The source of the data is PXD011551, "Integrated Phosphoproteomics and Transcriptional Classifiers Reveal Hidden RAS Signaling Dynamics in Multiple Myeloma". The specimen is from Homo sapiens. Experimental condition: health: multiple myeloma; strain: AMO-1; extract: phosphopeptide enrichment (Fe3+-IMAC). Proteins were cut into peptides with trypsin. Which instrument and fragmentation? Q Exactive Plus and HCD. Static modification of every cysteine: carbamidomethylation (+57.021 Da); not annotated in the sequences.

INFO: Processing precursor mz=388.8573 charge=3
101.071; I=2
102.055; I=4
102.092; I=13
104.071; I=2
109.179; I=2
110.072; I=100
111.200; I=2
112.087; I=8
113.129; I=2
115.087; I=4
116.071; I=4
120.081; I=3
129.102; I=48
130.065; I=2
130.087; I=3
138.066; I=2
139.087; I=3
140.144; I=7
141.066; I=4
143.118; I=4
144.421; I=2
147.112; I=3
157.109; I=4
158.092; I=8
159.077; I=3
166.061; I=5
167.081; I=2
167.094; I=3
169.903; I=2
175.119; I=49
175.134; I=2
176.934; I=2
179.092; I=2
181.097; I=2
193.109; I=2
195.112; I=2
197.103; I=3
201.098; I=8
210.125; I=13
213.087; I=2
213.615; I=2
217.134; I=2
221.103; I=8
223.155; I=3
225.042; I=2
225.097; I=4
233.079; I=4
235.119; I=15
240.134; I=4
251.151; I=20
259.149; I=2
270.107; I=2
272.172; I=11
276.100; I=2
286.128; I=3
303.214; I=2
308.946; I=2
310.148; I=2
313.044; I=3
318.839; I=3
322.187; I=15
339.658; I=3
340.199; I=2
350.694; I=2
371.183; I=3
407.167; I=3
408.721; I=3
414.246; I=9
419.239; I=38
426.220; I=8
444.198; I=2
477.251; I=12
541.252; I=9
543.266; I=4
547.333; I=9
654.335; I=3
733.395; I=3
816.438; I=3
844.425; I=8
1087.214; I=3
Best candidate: IHT(+79.97)GEKPFR
Reliability: 0.95
Runners-up: none
Modifications: phosphorylation on T3 | Elemental formula: C49H78N15O16P | Calculated mass: 1163.5489 Da | Error: +1.0 ppm | Matched intensity: 51% | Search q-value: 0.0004 | Order taken from the database: I1-H2, G4-E5
Interpreted peaks:
110.072  imm(H)
175.119  y1
419.239  y3
251.151  b2
322.187  y2
210.125  y3²⁺
477.251  y8-H3PO4²⁺
547.333  y4
158.092  y1-NH3
112.087  imm(R-NH3)
102.055  imm(E)
157.109  y1-H2O
120.081  imm(F)
816.438  y7-H3PO4
408.721  y7-H3PO4²⁺
223.155  a2
733.395  y6